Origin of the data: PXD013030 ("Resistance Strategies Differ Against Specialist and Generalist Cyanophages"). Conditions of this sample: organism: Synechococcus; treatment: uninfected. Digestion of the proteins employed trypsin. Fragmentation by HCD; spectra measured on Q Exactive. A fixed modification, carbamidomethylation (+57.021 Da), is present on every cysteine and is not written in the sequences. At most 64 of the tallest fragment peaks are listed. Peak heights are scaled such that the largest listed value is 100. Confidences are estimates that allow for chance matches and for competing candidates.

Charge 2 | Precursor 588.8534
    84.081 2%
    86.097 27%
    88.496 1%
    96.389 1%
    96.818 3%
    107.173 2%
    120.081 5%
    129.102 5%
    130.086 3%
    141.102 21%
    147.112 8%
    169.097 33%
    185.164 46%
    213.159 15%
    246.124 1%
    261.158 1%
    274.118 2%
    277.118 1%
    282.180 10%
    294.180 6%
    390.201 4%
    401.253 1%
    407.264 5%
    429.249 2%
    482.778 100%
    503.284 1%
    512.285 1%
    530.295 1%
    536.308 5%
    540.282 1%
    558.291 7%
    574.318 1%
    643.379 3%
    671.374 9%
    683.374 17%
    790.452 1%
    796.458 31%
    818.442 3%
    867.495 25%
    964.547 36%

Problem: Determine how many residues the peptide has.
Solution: The peptide has 10 residues.

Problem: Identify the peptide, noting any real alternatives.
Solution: LVPALFELFK, 99%

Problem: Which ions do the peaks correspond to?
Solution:
imm(K-NH3)	84.081
imm(L/I)	86.097
imm(F)	120.081
y1-H2O	129.102
y1-NH3	130.086
int. PA-CO	141.102
y1	147.112
int. PA	169.097
a2	185.164
b2	213.159
int. LF	261.158
int. FE	277.118
int. PAL	282.180
y2	294.180
int. LFE	390.201
y3	407.264
int. PALF	429.249
y8++	482.778
int. LFEL	503.284
y4	536.308
int. PALFE	558.291
int. PALFEL	671.374
y5	683.374
y6	796.458
y7	867.495
y8	964.547

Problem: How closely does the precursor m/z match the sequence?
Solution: By calculation the m/z is 588.8550, which means an error of -2.7 ppm.

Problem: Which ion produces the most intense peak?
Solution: The annotation at m/z 482.778 is y8++, which stands for the last 8 residues (PALFELFK), charge 2+.

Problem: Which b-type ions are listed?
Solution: b2.